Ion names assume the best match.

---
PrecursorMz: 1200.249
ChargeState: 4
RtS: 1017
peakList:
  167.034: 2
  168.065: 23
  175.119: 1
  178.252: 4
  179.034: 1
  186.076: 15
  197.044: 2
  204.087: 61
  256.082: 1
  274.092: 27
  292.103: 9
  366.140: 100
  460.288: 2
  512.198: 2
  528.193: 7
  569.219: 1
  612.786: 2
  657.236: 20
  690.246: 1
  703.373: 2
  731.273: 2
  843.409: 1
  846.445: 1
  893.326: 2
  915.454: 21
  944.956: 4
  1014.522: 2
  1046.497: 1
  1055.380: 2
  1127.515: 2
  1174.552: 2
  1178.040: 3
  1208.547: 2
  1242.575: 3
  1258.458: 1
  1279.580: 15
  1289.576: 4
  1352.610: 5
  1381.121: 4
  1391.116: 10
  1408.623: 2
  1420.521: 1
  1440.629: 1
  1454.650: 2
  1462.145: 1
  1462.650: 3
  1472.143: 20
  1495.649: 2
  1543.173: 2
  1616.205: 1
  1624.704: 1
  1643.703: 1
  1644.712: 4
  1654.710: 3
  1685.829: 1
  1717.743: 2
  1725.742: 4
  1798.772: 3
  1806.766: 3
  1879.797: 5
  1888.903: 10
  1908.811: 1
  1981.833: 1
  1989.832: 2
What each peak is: {"168.065": "ox HexNAc-2H2O", "175.119": "y1", "186.076": "ox HexNAc-H2O", "204.087": "ox HexNAc", "366.140": "ox HexHexNAc", "460.288": "y4", "512.198": "ox HexHexNAcFuc", "528.193": "ox Hex2HexNAc", "703.373": "y6", "915.454": "y8", "1014.522": "y9", "1174.552": "y10", "1178.040": "Y0^2+", "1279.580": "Y1^2+", "1352.610": "Y1+Fuc^2+", "1381.121": "Y2^2+", "1408.623": "y12", "1440.629": "b13", "1462.145": "Y3^2+", "1462.650": "Y3^2+ M+1", "1495.649": "y13", "1543.173": "Y4^2+"}
Sequence: GLTFQQNASSM[Oxidation]C[Carbamidomethyl]VPDQDTAIR, glycosylated (about 2442 Da of glycan, composition uncertain), taking the precursor as the M+1 isotope peak (confidence 90%)

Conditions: The origin of the sample is Homo sapiens. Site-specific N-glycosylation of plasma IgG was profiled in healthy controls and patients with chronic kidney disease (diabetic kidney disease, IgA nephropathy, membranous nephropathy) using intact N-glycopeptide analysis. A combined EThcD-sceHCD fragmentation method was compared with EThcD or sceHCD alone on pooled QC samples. Sample details: material: blood plasma IgG; clinical group: healthy control. The peptides come from proteins digested with trypsin. Tandem mass spectra were obtained on Orbitrap Fusion Lumos by means of HCD fragmentation.